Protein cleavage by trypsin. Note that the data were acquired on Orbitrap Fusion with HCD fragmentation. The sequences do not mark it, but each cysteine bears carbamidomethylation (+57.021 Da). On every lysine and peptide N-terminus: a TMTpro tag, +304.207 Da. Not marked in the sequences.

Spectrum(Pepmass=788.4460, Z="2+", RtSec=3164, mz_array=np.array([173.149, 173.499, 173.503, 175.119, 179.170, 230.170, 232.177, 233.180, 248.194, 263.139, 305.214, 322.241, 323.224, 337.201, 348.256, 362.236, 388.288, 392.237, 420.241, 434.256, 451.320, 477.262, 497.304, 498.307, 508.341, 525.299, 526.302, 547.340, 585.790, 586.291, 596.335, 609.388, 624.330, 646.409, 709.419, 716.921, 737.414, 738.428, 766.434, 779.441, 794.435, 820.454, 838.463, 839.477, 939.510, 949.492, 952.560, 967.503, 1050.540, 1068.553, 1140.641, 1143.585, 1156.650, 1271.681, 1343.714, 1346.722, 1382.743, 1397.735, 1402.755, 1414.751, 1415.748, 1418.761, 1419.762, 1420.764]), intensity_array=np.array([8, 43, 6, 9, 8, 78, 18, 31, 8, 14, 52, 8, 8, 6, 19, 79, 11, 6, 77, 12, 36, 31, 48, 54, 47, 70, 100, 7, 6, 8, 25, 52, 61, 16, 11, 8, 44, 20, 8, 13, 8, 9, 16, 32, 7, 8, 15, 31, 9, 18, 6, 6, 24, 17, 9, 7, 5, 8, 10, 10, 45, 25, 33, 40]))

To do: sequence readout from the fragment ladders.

From precursor m/z 788.4460 and charge 2+, the neutral mass comes to 1574.877 Da.

y ladder (C-terminus first), start = water + proton (19.018):
y1 451.320: +432.302 = K(+304.21)
y2 508.341: +57.021 = G
y3 609.388: +101.047 = T
y4 738.428: +129.040 = E
y5 839.477: +101.049 = T
y6 952.560: +113.083 = L/I
y8 1156.650: +204.090 = maybe F + G; order not shown
Whole peptide (MH+) minus the last y ion: 419.23 = D with the terminal +304.21

b series, read from the N-terminus, beginning at a proton (1.007):
b1 420.241: +419.234 = D with the terminal +304.21
b2 477.262: +57.021 = G
b3 624.330: +147.068 = F
b4 737.414: +113.084 = L/I
b5 838.463: +101.049 = T
b6 967.503: +129.040 = E
b7 1068.553: +101.050 = T
How far from the last b ion to MH+ minus water? 489.32 = maybe G + K(+304.21); order not shown

Sequence matched: DGFLTETGK (theoretical mass 1574.880 Da). The masses do not tell L from I, so that choice is not read from the ladders.

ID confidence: 99%
Marked peaks:
  451.320 y1
  508.341 y2
  609.388 y3
  738.428 y4
  839.477 y5
  952.560 y6
  1156.650 y8
  420.241 b1
  477.262 b2
  624.330 b3
  737.414 b4
  838.463 b5
  967.503 b6
  1068.553 b7
  820.454 b5-18
  949.492 b6-18
  1050.540 b7-18
  596.335 a3
  709.419 a4
  939.510 a6
  779.441 precursor-18^2+
  305.214 tag ion